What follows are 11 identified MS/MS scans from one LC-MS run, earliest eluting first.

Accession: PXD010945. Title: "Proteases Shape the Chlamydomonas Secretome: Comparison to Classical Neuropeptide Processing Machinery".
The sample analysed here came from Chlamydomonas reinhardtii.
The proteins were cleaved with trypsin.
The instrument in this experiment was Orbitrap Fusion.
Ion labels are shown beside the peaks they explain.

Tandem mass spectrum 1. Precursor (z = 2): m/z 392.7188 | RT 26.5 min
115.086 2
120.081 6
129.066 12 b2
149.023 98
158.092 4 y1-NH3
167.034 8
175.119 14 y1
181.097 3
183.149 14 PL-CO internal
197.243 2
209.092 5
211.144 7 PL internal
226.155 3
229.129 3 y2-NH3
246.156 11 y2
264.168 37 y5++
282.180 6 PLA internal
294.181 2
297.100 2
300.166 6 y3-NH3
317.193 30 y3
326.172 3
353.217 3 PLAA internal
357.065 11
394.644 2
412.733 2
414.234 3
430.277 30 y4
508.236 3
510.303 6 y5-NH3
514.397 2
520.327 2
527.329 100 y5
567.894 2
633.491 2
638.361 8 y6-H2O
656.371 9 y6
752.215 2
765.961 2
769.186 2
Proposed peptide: GAEPLAAR
Match confidence: almost certain, 99%
Other possibilities: -
Matched intensity: 64%
Bonds covered: 6 of 7
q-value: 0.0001
Source protein: tRNA ligase phosphodiesterase domain-containing protein (CHLRE_07g352800v5, A0A2K3DLH3)
Neutral mass: 783.423 Da

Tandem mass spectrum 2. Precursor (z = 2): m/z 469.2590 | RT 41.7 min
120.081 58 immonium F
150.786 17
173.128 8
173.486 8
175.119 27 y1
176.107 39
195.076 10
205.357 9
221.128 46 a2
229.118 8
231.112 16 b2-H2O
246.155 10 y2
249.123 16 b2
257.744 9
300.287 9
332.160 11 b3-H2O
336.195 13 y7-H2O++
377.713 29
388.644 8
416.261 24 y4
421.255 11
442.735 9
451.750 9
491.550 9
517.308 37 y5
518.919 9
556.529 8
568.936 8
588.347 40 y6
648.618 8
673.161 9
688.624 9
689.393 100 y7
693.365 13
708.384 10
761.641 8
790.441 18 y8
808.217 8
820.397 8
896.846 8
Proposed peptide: FTTATGIAR
Match confidence: almost certain, 99%
Other possibilities: -
Matched intensity: 58%
Bonds covered: 7 of 8
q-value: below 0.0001
Source protein: Peptidase M11 gametolysin domain-containing protein (CHLRE_07g333400v5, A0A2K3DK12)
Neutral mass: 936.503 Da

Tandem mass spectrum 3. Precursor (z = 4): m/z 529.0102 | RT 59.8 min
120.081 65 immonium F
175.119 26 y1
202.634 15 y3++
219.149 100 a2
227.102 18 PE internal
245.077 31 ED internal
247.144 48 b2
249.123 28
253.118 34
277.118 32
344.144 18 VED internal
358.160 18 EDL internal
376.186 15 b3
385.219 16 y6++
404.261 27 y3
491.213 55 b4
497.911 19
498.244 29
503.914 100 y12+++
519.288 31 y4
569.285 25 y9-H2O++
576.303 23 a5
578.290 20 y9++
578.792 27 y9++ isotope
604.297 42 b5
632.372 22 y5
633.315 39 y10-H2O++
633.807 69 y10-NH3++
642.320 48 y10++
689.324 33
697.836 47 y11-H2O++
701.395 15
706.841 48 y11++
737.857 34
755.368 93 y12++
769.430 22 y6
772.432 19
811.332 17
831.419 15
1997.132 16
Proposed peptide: FVEDLPEQEQEHLDTKR
Match confidence: almost certain, 99%
Other possibilities: -
Matched intensity: 79%
Bonds covered: 12 of 16
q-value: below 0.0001
Source protein: Ubiquitin carboxyl-terminal hydrolase (CHLRE_17g726050v5, A0A2K3CQM1)
Neutral mass: 2112.012 Da

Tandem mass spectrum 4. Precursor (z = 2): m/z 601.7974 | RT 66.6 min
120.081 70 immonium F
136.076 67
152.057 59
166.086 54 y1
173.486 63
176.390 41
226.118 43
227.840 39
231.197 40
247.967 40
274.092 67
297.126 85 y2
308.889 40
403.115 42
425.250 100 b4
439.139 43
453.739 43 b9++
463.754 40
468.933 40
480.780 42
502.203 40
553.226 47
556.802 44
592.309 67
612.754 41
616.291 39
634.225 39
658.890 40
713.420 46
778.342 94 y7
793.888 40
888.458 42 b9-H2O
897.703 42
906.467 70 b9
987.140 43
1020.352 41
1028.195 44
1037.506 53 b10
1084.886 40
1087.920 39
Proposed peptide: KAPQPPEGTMF
Match confidence: highly likely, 90%
Other possibilities: -
Matched intensity: 30%
Bonds covered: 3 of 10
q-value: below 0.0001
Source protein: Ubiquitin-conjugating enzyme E2 isoform (UBCX, Q8VZX3)
Neutral mass: 1201.580 Da

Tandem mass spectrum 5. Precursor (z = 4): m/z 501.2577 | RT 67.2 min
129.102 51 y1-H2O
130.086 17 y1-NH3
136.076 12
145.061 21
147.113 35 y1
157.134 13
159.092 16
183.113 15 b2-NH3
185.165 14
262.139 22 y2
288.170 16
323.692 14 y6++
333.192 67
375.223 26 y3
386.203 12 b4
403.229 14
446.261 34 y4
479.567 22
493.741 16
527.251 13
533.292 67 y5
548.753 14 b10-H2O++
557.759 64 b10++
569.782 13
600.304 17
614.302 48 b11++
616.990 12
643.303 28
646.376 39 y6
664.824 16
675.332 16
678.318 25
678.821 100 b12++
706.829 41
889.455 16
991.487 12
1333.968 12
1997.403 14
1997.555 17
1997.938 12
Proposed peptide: KAADQAERDELELSALDK
Match confidence: almost certain, 99%
Other possibilities: -
Matched intensity: 54%
Bonds covered: 9 of 17
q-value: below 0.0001
Source protein: Obg-like ATPase 1 (CHLRE_13g562150v5, A0A2K3CYZ7)
Neutral mass: 2001.002 Da

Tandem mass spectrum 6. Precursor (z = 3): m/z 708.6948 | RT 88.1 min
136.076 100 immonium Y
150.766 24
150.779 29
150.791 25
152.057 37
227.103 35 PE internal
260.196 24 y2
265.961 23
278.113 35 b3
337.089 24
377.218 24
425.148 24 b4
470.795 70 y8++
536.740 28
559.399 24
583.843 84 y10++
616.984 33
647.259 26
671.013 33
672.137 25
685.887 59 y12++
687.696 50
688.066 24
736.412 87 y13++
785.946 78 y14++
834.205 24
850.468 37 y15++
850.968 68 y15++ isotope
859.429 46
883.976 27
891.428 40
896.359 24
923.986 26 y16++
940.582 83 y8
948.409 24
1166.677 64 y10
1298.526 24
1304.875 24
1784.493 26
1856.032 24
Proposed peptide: GGYM(ox)EVTGFPEPVKDQILK
Match confidence: highly likely, 90%
Other possibilities: -
Matched intensity: 55%
Bonds covered: 8 of 18
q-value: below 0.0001
Source protein: alanine transaminase (CHLRE_06g284700v5, A0A2K3DPY9)
Neutral mass: 2123.063 Da

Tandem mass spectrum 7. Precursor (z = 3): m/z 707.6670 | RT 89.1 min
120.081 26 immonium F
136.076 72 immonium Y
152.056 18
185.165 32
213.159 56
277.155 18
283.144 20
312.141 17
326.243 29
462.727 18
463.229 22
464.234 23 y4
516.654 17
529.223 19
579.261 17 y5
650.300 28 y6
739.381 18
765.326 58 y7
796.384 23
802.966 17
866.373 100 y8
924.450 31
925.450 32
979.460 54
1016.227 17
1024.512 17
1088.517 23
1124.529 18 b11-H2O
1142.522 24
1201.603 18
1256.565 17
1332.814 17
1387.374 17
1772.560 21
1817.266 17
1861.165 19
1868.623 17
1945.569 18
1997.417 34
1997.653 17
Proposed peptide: ATISDGSTVFYITDADTSEK
Match confidence: highly likely, 90%
Other possibilities: -
Matched intensity: 32%
Bonds covered: 5 of 19
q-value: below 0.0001
Source protein: Uncharacterized protein (CHLRE_01g061077v5, A8JCS8)
Neutral mass: 2119.979 Da

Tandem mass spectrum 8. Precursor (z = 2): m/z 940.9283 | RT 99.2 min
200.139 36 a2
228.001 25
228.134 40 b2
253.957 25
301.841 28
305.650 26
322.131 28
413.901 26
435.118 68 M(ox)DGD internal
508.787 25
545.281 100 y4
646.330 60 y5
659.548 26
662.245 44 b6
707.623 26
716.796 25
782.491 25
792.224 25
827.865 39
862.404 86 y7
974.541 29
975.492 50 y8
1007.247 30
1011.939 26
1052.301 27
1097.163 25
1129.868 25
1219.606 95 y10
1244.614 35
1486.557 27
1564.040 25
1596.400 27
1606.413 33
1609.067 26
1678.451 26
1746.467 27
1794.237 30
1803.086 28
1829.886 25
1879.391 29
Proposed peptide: NIM(ox)DGDPFLSETPSWR
Match confidence: highly likely, 90%
Other possibilities: -
Matched intensity: 41%
Bonds covered: 6 of 15
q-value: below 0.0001
Source protein: ATP-dependent Clp protease proteolytic subunit (CHLRE_12g500950v5, A8IJ60)
Neutral mass: 1879.842 Da

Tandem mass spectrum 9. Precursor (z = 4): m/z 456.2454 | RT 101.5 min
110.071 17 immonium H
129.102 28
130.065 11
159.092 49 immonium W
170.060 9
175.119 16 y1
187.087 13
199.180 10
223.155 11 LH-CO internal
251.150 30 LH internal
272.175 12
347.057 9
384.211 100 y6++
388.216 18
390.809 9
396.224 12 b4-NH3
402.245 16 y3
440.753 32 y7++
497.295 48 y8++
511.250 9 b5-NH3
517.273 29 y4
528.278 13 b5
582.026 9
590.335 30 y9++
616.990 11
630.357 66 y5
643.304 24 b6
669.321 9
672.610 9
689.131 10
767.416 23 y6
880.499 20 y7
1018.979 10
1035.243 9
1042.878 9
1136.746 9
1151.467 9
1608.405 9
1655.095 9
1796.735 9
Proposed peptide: KLGNDDWILHLDNLR
Match confidence: almost certain, 99%
Other possibilities: -
Matched intensity: 69%
Bonds covered: 9 of 14
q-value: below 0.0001
Source protein: Alpha-1,4 glucan phosphorylase (CHLRE_12g552200v5, A8IYK1)
Neutral mass: 1820.952 Da

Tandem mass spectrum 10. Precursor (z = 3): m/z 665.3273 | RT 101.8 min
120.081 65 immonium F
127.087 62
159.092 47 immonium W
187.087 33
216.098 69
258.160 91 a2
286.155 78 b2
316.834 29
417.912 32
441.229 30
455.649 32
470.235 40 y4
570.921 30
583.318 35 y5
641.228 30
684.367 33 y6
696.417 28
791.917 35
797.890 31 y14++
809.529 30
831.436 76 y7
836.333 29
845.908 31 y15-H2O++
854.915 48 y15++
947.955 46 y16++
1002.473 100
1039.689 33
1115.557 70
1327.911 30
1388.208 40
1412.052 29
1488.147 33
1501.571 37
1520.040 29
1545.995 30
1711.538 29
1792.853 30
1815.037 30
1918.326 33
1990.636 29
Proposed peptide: VWNTFTGEEVFTLEGHK
Match confidence: highly likely, 90%
Other possibilities: -
Matched intensity: 37%
Bonds covered: 7 of 16
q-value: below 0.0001
Neutral mass: 1992.960 Da

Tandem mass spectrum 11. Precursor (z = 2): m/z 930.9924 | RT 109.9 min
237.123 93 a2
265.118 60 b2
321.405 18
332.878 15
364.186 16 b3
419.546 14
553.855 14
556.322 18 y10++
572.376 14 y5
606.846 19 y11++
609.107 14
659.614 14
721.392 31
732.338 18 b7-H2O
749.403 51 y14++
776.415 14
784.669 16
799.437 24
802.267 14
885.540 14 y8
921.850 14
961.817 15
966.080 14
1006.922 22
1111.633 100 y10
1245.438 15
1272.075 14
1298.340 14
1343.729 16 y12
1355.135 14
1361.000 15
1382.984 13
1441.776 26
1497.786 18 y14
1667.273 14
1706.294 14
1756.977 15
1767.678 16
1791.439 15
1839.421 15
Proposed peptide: TYVGPMTPELAEQILAK
Match confidence: highly likely, 90%
Other possibilities: -
Matched intensity: 49%
Bonds covered: 7 of 16
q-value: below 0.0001
Source protein: Carbamoyl phosphate synthase arginine-specific large chain, chloroplastic (CHLRE_08g358580v5, A0A2K3DGA4)
Neutral mass: 1859.970 Da